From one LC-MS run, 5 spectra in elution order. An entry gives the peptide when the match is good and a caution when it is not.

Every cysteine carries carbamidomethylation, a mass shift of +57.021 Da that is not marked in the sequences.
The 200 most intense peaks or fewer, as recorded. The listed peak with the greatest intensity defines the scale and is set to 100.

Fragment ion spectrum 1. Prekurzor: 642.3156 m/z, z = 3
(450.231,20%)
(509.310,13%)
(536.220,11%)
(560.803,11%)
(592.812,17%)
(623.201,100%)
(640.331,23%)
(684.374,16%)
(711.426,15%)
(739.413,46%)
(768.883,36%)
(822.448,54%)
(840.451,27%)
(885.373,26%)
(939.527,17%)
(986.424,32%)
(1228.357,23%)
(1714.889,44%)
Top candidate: ESRPGLVTVTSSQST[Phospho]PAK (prob. 45%); alternatively ESRPGLVTVTSSQS[Phospho]TPAK (prob. 20%); alternatively ESRPGLVTVTSS[Phospho]QSTPAK (prob. 10%); alternatively ESRPGLVTVTS[Phospho]SQSTPAK (prob. 10%)
Protein's organism: Homo sapiens
Observed mass: 1923.925 Da
Ion assignments for the leading candidate: y8 885.37, y9 986.42, b6 640.33, b7 739.41, b8 840.45, b9 939.53, b8-18 822.45

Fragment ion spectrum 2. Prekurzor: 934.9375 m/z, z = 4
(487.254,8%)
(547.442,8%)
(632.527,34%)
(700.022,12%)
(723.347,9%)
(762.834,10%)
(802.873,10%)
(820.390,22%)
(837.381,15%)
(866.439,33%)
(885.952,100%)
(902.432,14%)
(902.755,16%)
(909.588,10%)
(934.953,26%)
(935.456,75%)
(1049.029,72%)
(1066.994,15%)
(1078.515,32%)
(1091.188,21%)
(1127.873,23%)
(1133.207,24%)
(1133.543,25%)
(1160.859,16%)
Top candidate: unassigned
Observed mass: 3735.721 Da

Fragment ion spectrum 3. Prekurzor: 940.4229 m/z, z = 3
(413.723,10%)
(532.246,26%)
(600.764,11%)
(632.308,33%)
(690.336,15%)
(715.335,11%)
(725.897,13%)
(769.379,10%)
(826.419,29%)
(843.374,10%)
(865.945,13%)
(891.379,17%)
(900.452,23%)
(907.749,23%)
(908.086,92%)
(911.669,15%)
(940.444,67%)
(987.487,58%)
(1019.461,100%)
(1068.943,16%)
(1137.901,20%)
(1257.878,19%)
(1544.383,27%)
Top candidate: none found
Observed mass: 2818.247 Da

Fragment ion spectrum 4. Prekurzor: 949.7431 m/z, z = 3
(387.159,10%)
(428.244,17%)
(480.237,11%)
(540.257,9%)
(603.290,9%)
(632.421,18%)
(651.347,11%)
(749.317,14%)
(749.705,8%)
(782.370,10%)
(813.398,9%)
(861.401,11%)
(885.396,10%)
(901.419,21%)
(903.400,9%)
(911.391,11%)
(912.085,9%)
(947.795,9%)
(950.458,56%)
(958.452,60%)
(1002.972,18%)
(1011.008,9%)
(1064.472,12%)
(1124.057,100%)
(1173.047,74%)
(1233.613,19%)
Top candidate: no peptide assigned
Observed mass: 2846.207 Da

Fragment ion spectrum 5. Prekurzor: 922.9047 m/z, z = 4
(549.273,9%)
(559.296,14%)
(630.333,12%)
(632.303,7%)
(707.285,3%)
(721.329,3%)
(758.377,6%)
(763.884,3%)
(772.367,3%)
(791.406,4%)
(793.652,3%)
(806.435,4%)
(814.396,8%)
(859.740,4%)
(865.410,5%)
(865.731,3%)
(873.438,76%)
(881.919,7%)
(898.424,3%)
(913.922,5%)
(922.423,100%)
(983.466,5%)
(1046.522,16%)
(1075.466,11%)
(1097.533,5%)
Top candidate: no peptide assigned
Observed mass: 3687.590 Da

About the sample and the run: Origin (species): Homo sapiens. Experimental condition: strain: HL-60; material: acute myeloid leukaemia cell line cells; health: acute myeloid leukaemia; extract: phosphopeptide enrichment (TiO2). Protein cleavage by trypsin. Source instrument: Q Exactive.